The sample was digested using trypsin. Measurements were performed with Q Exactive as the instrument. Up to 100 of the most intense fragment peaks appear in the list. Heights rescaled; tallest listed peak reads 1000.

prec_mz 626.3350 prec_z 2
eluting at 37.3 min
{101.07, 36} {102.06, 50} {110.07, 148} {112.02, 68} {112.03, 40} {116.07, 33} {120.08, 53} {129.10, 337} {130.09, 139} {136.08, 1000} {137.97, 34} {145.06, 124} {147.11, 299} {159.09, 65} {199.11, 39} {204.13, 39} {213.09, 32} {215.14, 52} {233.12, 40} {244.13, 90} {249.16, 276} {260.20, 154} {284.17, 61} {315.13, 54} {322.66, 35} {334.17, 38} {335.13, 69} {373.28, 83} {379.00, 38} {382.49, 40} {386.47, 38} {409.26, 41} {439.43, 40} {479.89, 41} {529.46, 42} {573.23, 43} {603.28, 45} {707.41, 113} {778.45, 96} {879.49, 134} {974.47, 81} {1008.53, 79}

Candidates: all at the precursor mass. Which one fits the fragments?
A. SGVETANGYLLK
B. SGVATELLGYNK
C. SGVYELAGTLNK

Candidate A: SGVETANGYLLK.

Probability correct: 99%
Labelled peaks: immonium E at 102.06, y1-H2O at 129.10, y1-NH3 at 130.09, immonium Y at 136.08, b2 at 145.06, y1 at 147.11, b3 at 244.13, y2 at 260.20, int(GYL) at 334.17, int(NGY) at 335.13, y3 at 373.28, y6 at 707.41, y7 at 778.45, y8 at 879.49, b10-H2O at 974.47